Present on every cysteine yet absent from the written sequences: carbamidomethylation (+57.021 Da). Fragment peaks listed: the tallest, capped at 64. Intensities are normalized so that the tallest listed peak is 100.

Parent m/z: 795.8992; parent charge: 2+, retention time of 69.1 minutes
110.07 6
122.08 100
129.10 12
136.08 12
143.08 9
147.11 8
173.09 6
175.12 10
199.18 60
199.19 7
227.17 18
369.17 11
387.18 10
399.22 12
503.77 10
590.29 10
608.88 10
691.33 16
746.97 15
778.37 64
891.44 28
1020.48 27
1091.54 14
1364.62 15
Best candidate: LLGDTAE[+14.0157]VSTGSGQNK
Estimated confidence: 0.55
Alternatives: none close
Observed mass: 1589.784 Da
Fragment ions: y1 +K 147.11 | y6 590.29 | y7 +T 691.33 | y8 +S 778.37 | y10 +E[+14.0157]V 1020.48 | y11 +A 1091.54 | y14 +GDT 1364.62 | b2 +LL 227.17 | b4 +GD 399.22 | y1-H2O 129.10 | a2 199.18 | internal TA 173.09 | internal LGDT 387.18

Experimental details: Experimental condition: organism: marine phytoplankton community (marine metagenome); material: seawater particulate biomass on GFF filter; setting: coastal Antarctic surface ocean, shipboard incubation; treatment: iron. The protease here was trypsin. Instrument = Orbitrap Fusion.